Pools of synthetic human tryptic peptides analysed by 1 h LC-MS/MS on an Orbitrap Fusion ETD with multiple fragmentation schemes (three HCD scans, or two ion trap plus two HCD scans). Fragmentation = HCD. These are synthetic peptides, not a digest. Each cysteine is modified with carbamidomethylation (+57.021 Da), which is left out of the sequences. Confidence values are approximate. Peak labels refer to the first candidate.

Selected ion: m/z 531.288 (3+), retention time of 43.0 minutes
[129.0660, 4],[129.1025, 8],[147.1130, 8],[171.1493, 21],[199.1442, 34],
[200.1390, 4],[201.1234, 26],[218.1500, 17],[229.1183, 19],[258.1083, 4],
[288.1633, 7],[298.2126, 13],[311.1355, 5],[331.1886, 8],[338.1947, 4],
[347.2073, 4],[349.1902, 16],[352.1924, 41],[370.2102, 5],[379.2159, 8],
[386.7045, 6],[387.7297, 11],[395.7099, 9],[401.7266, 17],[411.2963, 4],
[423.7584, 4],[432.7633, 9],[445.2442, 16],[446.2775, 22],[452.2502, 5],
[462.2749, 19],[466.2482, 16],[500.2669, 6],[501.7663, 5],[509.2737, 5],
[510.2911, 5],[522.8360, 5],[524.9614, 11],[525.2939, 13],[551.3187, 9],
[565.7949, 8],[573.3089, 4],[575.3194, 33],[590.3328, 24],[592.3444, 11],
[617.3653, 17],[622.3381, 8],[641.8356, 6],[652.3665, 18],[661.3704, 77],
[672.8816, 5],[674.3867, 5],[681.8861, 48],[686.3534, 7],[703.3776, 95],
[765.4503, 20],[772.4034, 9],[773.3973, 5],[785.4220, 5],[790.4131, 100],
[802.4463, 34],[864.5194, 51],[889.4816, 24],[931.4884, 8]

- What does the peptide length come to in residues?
  Peptide length = 14 residues.

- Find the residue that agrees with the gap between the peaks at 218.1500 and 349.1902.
  Difference 131.0402, in line with methionine (M) (residue mass 131.0405).

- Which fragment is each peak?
  790.4131 [y7], 703.3776 [b6], 661.3704 [y6], 352.1924 [b6^2+], 802.4463 [b7], 575.3194 [b5], 201.1234 [y2-NH3], 889.4816 [y8], 590.3328 [y5], 446.2775 [b4], 229.1183 [int(VE)], 462.2749 [y4], 218.1500 [y2], 401.7266 [b7^2+], 349.1902 [y3], 466.2482 [b8^2+], 445.2442 [y8^2+], 772.4034 [y7-H2O], 395.7099 [y7^2+], 331.1886 [y6^2+], 147.1130 [y1], 565.7949 [b10^2+], 622.3381 [b11^2+], 931.4884 [b8], 129.1025 [y1-H2O], 686.3534 [b6-NH3], 288.1633 [b5^2+], 500.2669 [y9-H2O^2+], 386.7045 [y7-H2O^2+], 501.7663 [b9^2+], 509.2737 [y9^2+], 785.4220 [b7-NH3], 347.2073 [b3], 258.1083 [int(EQ)], 200.1390 [b2], 573.3089 [y5-NH3]

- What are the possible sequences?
  KAFVEQVEAQLMAK
ID confidence: almost certain, 99%

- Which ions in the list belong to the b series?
  b2, b3, b4, b5, b6, b7, b8, b9, b10 and b11.

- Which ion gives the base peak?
  m/z 790.4131 is assigned as y7, that is, the last 7 residues (EAQLMAK), charge 1+.